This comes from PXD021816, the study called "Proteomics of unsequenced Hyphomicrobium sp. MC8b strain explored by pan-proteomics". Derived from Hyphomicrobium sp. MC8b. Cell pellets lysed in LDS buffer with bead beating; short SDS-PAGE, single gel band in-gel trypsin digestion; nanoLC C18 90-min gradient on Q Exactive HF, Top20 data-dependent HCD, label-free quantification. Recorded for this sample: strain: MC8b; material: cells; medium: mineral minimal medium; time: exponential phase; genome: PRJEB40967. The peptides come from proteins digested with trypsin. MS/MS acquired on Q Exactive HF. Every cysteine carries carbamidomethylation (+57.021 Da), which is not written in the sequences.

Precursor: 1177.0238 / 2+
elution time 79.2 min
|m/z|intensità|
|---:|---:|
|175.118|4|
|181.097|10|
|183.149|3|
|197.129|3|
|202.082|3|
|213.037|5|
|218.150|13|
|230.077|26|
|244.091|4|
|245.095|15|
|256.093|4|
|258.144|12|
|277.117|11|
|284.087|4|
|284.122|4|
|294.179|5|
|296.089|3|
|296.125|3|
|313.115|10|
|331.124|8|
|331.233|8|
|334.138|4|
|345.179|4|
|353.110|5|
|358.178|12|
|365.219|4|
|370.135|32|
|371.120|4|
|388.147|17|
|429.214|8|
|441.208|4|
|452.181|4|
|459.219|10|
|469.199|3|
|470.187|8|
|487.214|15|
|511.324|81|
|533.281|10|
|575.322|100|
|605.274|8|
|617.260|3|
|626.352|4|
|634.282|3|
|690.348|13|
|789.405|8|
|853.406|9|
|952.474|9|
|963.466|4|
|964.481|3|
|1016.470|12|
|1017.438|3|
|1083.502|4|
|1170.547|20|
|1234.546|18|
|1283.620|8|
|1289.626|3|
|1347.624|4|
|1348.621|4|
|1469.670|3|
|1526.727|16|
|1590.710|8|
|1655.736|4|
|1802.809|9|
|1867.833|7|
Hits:
* NDTGVFEGGEISMYYDPM[Oxidation]IAK | 0.80
* NDTGVFEGGEISMYYDP[Oxidation]MIAK | 0.20
The fragments leave the site open.
From protein: propionyl-CoA carboxylase (SAMN04488557_1054, A0A1I7N249)
Location: 391-411
Neutral mass: 2352.033 Da
Interpreted peaks under the best match: a2 = 202.082, y2 = 218.150, b2 = 230.077, int EGG = 244.091, int PM[Oxidation] = 245.095, int TGV = 258.144, int FE = 277.117, b3-H2O = 313.115, b3 = 331.124, y3 = 331.233, int FEG = 334.138, int PM[Oxidation]I = 358.178, b4-H2O = 370.135, b4-NH3 = 371.120, b4 = 388.147, int PM[Oxidation]IA = 429.214, a5 = 459.219, b5-H2O = 469.199, b5-NH3 = 470.187, b5 = 487.214, y5-CH4SO = 511.324, y5 = 575.322, b6-NH3 = 617.260, y6-CH4SO = 626.352, b6 = 634.282, y6 = 690.348, y7 = 853.406, y8-CH4SO = 952.474, y8 = 1016.470, y10-CH4SO = 1170.547, y10 = 1234.546, y11 = 1347.624, y11 13C = 1348.621, y14-CH4SO = 1526.727, y14 = 1590.710